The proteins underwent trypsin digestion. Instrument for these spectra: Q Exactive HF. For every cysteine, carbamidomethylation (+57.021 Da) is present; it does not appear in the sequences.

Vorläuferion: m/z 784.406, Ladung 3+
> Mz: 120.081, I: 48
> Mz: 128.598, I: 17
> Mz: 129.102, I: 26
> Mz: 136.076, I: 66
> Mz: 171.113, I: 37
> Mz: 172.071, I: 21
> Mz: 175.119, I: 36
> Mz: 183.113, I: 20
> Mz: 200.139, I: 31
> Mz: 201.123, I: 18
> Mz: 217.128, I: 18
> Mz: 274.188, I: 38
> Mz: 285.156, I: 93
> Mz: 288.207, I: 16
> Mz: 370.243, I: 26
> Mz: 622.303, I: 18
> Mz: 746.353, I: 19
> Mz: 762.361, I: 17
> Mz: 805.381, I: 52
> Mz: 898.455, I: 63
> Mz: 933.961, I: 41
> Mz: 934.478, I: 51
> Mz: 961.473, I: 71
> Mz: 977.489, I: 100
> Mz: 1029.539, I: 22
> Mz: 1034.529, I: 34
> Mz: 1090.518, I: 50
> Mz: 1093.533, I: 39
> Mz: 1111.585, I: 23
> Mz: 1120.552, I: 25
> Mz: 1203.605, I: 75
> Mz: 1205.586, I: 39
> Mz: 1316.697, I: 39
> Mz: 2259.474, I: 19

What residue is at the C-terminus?
Arginine, i.e. R.

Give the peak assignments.
b2 171.11; int GN 172.07; y1 175.12; int LS-H2O 183.11; int LS 201.12; y2 274.19; b3 285.16; y6 805.38; b10 898.46; y17++ 933.96; y8 961.47; y18++ 977.49; y9 1090.52; y10 1203.61; y11 1316.70

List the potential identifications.
IGNLSAGPTSHLLEGVTWDEVR (firm, 99%)